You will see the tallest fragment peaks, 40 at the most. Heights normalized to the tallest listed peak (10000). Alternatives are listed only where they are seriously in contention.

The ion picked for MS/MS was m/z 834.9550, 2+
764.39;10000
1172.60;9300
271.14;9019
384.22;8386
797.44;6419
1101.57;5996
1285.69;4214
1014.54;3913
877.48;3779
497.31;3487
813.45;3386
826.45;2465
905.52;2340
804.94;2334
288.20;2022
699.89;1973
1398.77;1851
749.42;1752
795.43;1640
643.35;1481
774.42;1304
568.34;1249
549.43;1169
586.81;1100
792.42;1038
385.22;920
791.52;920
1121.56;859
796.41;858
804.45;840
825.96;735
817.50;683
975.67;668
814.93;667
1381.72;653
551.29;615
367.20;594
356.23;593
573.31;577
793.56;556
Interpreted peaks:
764.39 y6
1172.60 y10
271.14 b2
384.22 b3
1101.57 y9
1285.69 y11
1014.54 y8
877.48 y7
497.31 b4
826.45 precursor-NH3^2+
905.52 b8
288.20 y2
699.89 y12^2+
1398.77 y12
749.42 y13^2+
643.35 y11^2+
774.42 b7-H2O
568.34 b5
586.81 y10^2+
551.29 y9^2+
367.20 b3-NH3
356.23 a3
Peptide: (carb)-QVLIASHLPSYELR
P(correct): 99%
PTMs: carbamylation on the N-terminus; Precursor mass error: -2.4 ppm; Backbone bonds with an ion: 9 of 13; Source protein: Acetyl-CoA carboxylase 1 (ACACA, Q13085); Residues: 1083-1096; Protein's organism: Homo sapiens; Precursor neutral mass: 1667.895 Da; Stretches of unproven order: P9-E12, L13-R14

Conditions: The specimen is from Homo sapiens. Sample conditions: strain: BT-474; material: cultured breast cancer cells; extract: full proteome, hydrophilic strong anion exchange fractionation; fraction: 7. The enzyme used for digestion was trypsin. Acquired with HCD fragmentation.